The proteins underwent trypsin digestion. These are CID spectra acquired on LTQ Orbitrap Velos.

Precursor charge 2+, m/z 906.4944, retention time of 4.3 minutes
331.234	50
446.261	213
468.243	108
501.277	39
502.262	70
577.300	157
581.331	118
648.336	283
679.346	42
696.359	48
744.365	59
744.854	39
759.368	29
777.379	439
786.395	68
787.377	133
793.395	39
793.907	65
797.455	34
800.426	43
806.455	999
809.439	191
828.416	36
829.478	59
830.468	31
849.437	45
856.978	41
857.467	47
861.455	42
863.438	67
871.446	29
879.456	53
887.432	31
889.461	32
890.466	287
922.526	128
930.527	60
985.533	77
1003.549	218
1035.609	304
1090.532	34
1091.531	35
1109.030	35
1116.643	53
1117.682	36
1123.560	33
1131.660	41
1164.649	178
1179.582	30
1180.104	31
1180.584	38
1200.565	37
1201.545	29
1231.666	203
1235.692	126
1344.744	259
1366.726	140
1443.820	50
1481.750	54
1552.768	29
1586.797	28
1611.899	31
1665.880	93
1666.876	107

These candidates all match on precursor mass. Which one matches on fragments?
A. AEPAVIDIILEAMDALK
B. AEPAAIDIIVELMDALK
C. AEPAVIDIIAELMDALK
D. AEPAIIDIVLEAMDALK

A.

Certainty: 99%
Fragment annotation: y3 at 331.23; y4 at 446.26; b5 at 468.24; y5 at 577.30; b6 at 581.33; y6 at 648.34; b7 at 696.36; y7-H2O at 759.37; y7 at 777.38; y15-H2O^2 at 797.46; y15^2 at 806.46; b8 at 809.44; y8 at 890.47; b9 at 922.53; y9-H2O at 985.53; y9 at 1003.55; b10 at 1035.61; y10 at 1116.64; b11 at 1164.65; y11 at 1231.67; b12 at 1235.69; y12 at 1344.74; b13 at 1366.73; y13 at 1443.82; b14 at 1481.75; y15 at 1611.90; b16 at 1665.88; b16 iso1 at 1666.88